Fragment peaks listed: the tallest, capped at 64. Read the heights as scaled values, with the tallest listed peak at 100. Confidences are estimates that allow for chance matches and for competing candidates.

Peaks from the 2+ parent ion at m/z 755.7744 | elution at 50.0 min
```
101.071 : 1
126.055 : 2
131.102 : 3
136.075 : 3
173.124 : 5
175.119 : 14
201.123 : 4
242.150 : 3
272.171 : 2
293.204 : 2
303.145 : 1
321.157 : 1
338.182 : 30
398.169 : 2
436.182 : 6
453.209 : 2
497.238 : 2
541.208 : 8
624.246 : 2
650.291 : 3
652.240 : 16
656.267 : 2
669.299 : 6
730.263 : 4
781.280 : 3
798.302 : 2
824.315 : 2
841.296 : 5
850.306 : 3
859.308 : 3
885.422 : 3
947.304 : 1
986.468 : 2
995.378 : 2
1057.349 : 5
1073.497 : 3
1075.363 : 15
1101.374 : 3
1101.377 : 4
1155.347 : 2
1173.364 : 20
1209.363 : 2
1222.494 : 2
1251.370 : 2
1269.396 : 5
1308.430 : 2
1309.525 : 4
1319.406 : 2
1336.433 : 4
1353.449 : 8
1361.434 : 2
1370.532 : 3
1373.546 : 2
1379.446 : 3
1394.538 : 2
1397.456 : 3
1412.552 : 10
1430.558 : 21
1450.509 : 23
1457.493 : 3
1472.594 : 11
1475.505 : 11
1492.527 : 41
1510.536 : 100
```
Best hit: IQWGEEC[Methylthio]QDYR + a calcium ion in place of two protons (+37.947 Da) (site open)
Conf.: strong, 90%
Fragment annotation: 101.071 = imm Q | 136.075 = imm Y | 175.119 = y1 | 242.150 = b2 | 321.157 = y2-NH3 | 338.182 = y2 | 436.182 = y3-NH3 | 453.209 = y3 | 624.246 = a5 | 652.240 = b5 | 730.263 = y5 | 781.280 = b6 | 841.296 = y6-H2O | 859.308 = y6 | 1155.347 = b9-H2O | 1173.364 = b9 | 1269.396 = y9 | 1308.430 = a10 | 1319.406 = b10-NH3 | 1336.433 = b10 | 1379.446 = y10-H2O | 1397.456 = y10 | 1510.536 = prec

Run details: Sampled organism(s): Acipenser baerii. Protease for the digest: trypsin. Instrument: Orbitrap Exploris 480.